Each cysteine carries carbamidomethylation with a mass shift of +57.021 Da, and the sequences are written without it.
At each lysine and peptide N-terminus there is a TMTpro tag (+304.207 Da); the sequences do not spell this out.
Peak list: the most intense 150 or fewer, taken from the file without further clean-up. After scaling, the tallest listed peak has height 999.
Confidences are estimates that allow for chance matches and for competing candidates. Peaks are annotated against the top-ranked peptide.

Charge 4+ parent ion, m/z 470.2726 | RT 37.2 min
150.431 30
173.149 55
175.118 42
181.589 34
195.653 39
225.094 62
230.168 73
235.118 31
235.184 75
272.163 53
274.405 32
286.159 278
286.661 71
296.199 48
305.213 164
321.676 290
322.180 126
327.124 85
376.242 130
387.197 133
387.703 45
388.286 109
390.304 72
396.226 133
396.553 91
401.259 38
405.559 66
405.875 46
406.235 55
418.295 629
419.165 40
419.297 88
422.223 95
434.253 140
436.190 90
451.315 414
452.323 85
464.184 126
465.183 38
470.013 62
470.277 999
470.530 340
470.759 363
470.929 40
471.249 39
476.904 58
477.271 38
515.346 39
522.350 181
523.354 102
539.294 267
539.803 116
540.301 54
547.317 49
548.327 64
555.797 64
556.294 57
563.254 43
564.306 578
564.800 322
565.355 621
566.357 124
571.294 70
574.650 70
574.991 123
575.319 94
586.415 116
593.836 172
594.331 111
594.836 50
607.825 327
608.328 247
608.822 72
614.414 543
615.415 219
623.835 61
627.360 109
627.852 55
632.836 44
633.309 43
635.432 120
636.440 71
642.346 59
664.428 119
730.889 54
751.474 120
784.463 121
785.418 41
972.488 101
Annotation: 451.32 is y1 +K | 565.36 is y2 +N | 664.43 is y3 +V | 564.31 is y7++ | 632.84 is y8++ +H | 422.22 is y8+++ | 730.89 is y10++ +PV | 418.30 is b1 +I | 515.35 is b2 +P | 614.41 is b3 +V | 751.47 is b4 +H | 376.24 is b4++ | 539.29 is b7++ +PND | 607.83 is b8++ +H | 405.56 is b8+++ | 548.33 is y2-NH3 | 784.46 is y4-NH3 | 555.80 is y7-NH3++ | 623.84 is y8-H2O++ | 390.30 is a1 | 586.42 is a3 | 235.12 is int(HP) | 327.12 is int(PND) | 464.18 is int(HPND) | 563.25 is int(PNDHV) | 305.21 is whole tag | 419.30 is b1 isotope | 465.18 is int(HPND) isotope | 556.29 is y7-NH3++ isotope | 566.36 is y2 isotope | 608.33 is b8++ isotope | 615.42 is b3 isotope
Top candidate: IPVHPNDHVNK
How sure: 0.99
PTMs: only the fixed ones | Precursor error: -8.3 ppm | Matched intensity: 47% | Bond coverage: 8 of 10 | Species: Homo sapiens | Precursor neutral mass: 1877.061 Da

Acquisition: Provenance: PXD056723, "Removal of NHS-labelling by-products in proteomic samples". The study's record names Homo sapiens and Bos taurus. Conditions of this sample: strain: Expi293; material: cell line tryptic peptides; treatment: Tris quench. Protease for the digest: trypsin. Tandem mass spectra were obtained on Orbitrap Ascend by means of HCD fragmentation.